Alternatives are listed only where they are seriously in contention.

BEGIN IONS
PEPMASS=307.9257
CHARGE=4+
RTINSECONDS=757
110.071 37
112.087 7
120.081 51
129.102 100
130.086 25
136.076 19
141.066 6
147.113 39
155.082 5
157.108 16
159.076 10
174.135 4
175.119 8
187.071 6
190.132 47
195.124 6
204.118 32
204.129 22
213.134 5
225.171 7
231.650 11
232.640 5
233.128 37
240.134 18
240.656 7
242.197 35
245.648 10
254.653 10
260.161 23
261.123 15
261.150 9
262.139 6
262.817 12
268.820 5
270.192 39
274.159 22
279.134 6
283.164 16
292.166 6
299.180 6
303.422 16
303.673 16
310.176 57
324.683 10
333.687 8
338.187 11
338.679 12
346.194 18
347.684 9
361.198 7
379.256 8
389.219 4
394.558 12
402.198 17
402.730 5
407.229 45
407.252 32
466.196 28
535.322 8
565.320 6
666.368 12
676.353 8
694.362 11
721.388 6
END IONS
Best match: no peptide assigned

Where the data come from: The sample derives from Homo sapiens. The peptide ions were fragmented by HCD.